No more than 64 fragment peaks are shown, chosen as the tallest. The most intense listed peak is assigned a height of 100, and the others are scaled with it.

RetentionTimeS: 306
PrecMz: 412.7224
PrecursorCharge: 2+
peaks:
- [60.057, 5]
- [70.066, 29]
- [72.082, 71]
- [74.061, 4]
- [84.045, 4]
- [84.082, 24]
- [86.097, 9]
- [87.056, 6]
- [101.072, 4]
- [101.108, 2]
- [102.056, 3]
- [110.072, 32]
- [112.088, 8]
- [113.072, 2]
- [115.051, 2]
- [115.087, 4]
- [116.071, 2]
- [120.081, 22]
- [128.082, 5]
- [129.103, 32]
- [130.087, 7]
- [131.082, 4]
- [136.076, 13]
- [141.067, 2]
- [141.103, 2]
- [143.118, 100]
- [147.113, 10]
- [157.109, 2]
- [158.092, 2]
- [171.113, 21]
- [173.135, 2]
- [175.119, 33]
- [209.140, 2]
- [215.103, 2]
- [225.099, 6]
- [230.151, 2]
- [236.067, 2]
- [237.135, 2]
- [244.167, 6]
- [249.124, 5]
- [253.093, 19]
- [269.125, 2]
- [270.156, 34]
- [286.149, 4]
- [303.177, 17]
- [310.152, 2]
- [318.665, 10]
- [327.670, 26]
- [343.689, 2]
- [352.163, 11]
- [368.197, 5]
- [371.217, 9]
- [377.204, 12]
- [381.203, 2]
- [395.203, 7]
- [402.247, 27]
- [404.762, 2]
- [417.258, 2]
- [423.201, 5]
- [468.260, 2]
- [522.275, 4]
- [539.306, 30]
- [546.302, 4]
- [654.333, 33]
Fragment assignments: 175.12 [y1 +R] | 303.18 [y2 +Q] | 402.25 [y3 +V] | 539.31 [y4 +H] | 270.16 [y4(2+)] | 654.33 [y5 +D] | 327.67 [y5(2+)] | 377.20 [y6(2+) +V] | 171.11 [b2 +AV] | 423.20 [b4 +DH] | 157.11 [y1-H2O] | 158.09 [y1-NH3] | 286.15 [y2-NH3] | 318.67 [y5-H2O(2+)] | 368.20 [y6-H2O(2+)] | 143.12 [a2] | 395.20 [a4] | 209.14 [int HV-CO] | 215.10 [int VD] | 225.10 [int DH-CO] | 237.14 [int HV] | 253.09 [int DH] | 352.16 [int VDH] | 72.08 [Imm-V] | 84.05 [Imm-Q-NH3] | 101.07 [Imm-Q] | 110.07 [Imm-H] | 112.09 [Imm-R-NH3]
Putative peptide: AVDHVQR [99%]
Molecular formula: C34H57N13O11
Monoisotopic mass: 823.4300 Da
Precursor mass error: +0.2 ppm
Explained intensity: 69%
Backbone bonds with an ion: 6 of 6
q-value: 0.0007
Protein match: Tetraspanin-7 (Tspan7, Q62283)
Protein positions: 140-146
Taxon: Mus musculus
Residues whose order the peaks leave open: none

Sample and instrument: Derived from Mus musculus. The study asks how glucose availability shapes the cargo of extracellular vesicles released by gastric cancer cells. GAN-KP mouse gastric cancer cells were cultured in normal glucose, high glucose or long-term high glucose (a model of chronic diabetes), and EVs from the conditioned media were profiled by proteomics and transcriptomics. Sample conditions: strain: GAN-KP gastric cancer cells; material: extracellular vesicles from conditioned medium. enzyme=trypsin. Spectra were acquired on Q Exactive.